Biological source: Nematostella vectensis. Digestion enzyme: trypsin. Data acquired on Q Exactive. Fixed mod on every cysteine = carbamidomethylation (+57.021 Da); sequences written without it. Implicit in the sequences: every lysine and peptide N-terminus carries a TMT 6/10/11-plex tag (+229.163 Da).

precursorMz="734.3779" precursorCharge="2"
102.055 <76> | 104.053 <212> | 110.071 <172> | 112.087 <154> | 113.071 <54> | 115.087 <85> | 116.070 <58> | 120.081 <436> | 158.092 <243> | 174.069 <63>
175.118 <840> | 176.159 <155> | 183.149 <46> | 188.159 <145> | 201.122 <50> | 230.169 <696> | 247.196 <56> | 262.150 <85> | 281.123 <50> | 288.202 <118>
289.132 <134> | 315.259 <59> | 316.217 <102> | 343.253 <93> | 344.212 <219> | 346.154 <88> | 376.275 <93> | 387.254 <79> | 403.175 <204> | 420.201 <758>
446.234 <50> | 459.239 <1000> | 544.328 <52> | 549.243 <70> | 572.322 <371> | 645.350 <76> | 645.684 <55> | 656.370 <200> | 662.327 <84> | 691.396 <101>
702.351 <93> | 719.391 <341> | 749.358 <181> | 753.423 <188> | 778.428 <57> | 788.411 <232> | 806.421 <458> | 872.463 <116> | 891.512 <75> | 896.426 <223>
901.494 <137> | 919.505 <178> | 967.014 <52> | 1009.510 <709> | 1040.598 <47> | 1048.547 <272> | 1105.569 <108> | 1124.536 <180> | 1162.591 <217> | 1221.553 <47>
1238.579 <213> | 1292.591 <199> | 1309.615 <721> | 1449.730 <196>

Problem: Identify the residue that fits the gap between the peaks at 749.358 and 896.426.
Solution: Taking the difference yields 147.068, in agreement with phenylalanine (F), residue mass 147.068.

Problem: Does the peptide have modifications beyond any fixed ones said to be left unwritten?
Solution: The answer is no.

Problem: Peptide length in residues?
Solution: Its length is 11 residues.

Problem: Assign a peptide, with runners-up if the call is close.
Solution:
  NDLFSLEGGMR [0.99]

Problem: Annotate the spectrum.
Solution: 102.06 is imm E; 104.05 is imm M; 112.09 is imm R-NH3; 120.08 is imm F; 158.09 is y1-NH3; 175.12 is y1; 201.12 is int(SL); 230.17 is intact tag; 289.13 is y2-NH3; 316.22 is a1; 344.21 is b1; 346.15 is y3-NH3; 403.18 is y4-NH3; 420.20 is y4; 459.24 is b2; 544.33 is a3; 549.24 is y5; 572.32 is b3; 662.33 is y6; 691.40 is a4; 719.39 is b4; 749.36 is y7; 778.43 is a5; 788.41 is b5-H2O; 806.42 is b5; 891.51 is a6; 896.43 is y8; 901.49 is b6-H2O; 919.51 is b6; 1009.51 is y9; 1048.55 is b7; 1105.57 is b8; 1124.54 is y10; 1162.59 is b9

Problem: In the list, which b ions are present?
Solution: b1, b2, b3, b4, b5, b6, b7, b8 and b9.